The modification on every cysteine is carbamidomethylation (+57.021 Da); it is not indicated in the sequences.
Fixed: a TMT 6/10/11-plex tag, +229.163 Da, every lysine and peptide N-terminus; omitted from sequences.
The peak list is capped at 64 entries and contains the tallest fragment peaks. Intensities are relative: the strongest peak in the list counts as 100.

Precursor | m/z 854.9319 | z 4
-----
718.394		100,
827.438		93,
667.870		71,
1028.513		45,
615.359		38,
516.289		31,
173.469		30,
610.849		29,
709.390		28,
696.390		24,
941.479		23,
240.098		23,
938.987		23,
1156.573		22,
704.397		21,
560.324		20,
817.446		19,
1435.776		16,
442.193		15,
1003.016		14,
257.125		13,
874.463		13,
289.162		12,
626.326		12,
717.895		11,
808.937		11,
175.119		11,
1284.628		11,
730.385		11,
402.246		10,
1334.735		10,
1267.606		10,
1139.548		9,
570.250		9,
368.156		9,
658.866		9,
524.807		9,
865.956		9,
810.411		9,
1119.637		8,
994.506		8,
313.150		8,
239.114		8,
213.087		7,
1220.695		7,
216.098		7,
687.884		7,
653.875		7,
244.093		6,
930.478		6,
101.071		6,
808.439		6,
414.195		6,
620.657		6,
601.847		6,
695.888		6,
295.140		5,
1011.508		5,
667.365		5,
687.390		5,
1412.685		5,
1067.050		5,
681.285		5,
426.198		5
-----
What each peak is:
m/z 175.119: y1+ +R
m/z 289.162: y2+ +N
m/z 402.246: y3+ +L
m/z 516.289: y4+ +N
m/z 615.359: y5+ +V
m/z 730.385: y6+ +D
m/z 827.438: y7+ +P
m/z 941.479: y8+ +N
m/z 1028.513: y9+ +S
m/z 1156.573: y10+ +Q
m/z 1284.628: y11+ +Q
m/z 1412.685: y12+ +Q
m/z 524.807: b6++
m/z 1119.637: b7+ +A
m/z 560.324: b7++
m/z 1220.695: b8+ +T
m/z 610.849: b8++
m/z 1334.735: b9+ +N
m/z 667.870: b9++
m/z 1435.776: b10+ +T
m/z 718.394: b10++
m/z 817.446: b12++ +PT
m/z 874.463: b13++ +N
m/z 938.987: b14++ +E
m/z 1003.016: b15++ +Q
m/z 1067.050: b16++ +Q
m/z 810.411: y7-NH3+
m/z 1139.548: y10-NH3+
m/z 1267.606: y11-NH3+
m/z 601.847: b8-H2O++
m/z 658.866: b9-H2O++
m/z 709.390: b10-H2O++
m/z 808.439: b12-H2O++
m/z 808.937: b12-NH3++
m/z 865.956: b13-NH3++
m/z 930.478: b14-NH3++
m/z 994.506: b15-NH3++
m/z 213.087: internal PD
m/z 216.098: internal TN
m/z 244.093: internal NE
m/z 257.125: internal QQ
m/z 295.140: internal NTP-H2O
m/z 313.150: internal NTP
m/z 426.198: internal NPDV
m/z 442.193: internal PTNE
m/z 570.250: internal PTNEQ
m/z 101.071: imm(Q)
Candidates, best first: {"KEASSSATNTPTNEQQQQSNPDVNLNR": "almost certain, 99%"}
Modified residues: only the fixed ones
Molecular formula: C133[13C]8H232N42[15N]2O54
Calculated mass: 3415.6970 Da
Cleavages seen: 20 of 26
Protein match: COP9 signalosome complex subunit 6 (CTHT_0037820, G0S874)
Position in protein: 256-282
Taxon: Chaetomium thermophilum
Neutral mass: 3415.698 Da
Residues whose order the peaks leave open: K1-S6, P11-T12

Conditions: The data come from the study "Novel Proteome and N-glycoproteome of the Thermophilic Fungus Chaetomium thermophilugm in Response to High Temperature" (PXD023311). Sample origin: Thermochaetoides thermophila. Recorded for this sample: strain: CGMCC 3.17990; material: mycelium; medium: CCM medium; time: 3 days growth; temperature: 30, 50 and 55 °C mixed in one TMT set; fraction: 4. The protease used was trypsin. Instrument = Q Exactive Plus; fragmentation = HCD.